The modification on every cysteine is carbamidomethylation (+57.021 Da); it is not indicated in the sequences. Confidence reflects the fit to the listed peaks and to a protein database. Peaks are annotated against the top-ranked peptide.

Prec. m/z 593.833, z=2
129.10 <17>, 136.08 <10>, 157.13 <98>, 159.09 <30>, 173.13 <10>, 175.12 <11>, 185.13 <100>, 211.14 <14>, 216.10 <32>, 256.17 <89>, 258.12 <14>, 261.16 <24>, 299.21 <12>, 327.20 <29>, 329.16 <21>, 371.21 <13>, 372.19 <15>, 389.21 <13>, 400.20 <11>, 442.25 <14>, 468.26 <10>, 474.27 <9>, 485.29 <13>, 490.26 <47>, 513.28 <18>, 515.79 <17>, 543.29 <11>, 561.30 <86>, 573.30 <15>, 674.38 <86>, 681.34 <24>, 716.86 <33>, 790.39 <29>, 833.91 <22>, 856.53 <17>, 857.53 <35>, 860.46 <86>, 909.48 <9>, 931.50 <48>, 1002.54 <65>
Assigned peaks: y2 261.16, y3 389.21, y4 490.26, y5 561.30, y6 674.38, y7 860.46, y8 931.50, y9 1002.54, b2 185.13, b3 256.17, b4 327.20, b5 513.28, y1-H2O 129.10, y3-H2O 371.21, y3-NH3 372.19, y5-H2O 543.29, b9-NH3 909.48, a2 157.13, a4 299.21, a5 485.29, AW internal 258.12, AAW internal 329.16, LAAW internal 442.25, immonium W 159.09
Top hit: ALAAWLATQNK, confident
Chemical formula: C54H87N15O15
Calculated mass: 1185.6506 Da
Cleavages seen: 8 of 10
Protein match: Cytochrome c domain-containing integral membrane protein (SMUL_0150, A0AA86AKA0)
Residues: 435-445
Protein's organism: Sulfurospirillum multivorans
Neutral mass: 1185.651 Da
Residues the ladder does not order: A1-L2, N10-K11

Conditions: The study's record names Sulfurospirillum multivorans and Sulfurospirillum cavolei NBRC 109482. Experimental condition: material: cells; extract: crude extract, short SDS gel cleanup. Proteins were cut into peptides with trypsin. Fragment spectra were generated by HCD and measured on Orbitrap Fusion.